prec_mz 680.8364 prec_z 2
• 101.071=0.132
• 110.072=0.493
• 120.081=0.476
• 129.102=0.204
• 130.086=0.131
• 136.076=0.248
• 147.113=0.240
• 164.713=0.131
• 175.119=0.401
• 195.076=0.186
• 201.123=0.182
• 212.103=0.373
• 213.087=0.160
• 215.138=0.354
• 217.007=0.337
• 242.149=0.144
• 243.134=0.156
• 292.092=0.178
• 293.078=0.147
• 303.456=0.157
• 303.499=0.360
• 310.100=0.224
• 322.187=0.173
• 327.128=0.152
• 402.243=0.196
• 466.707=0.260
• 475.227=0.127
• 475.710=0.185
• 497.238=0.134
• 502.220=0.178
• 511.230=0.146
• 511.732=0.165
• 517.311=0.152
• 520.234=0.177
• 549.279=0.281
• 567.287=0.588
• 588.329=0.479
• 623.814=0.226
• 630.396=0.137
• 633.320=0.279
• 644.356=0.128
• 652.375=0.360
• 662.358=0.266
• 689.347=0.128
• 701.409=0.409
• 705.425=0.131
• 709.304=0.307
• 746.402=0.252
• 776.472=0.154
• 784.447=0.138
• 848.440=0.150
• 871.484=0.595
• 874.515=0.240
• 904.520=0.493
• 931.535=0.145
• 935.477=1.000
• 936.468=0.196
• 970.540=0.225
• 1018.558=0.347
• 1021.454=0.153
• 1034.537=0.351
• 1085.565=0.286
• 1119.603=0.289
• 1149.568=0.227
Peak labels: 175.119 = y1, 402.243 = y3, 588.329 = y4, 701.409 = y5, 848.440 = y6, 935.477 = y7, 1034.537 = y8, 1149.568 = y9, 623.814 = y10^2+, 212.103 = b2, 327.128 = b3, 784.447 = y6-CH4SO, 970.540 = y8-CH4SO, 1085.565 = y9-CH4SO, 195.076 = b2-NH3, 310.100 = b3-NH3
Rank 1: NPDVSM[Oxidation]LWNIR (confidence 0.99)
Molecular formula: C59H93N17O18S
Precursor mass error: -1.7 ppm
Source protein: Geranylgeranyl transferase type-2 subunit alpha (RabGGTa, Q9VN77)
Location: 59-69
Measured neutral mass: 1359.658 Da

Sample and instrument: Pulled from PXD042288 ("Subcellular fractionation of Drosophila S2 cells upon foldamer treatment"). Taxon: Drosophila melanogaster. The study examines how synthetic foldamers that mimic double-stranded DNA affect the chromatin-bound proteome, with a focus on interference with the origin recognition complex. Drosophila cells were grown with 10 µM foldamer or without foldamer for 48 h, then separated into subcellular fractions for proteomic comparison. Conditions of this sample: material: cultured cells; medium: Schneider's Drosophila medium; time: 48 h. Peptides were generated by digestion with trypsin. The measurements used Q Exactive HF as the mass spectrometer and HCD for fragmentation.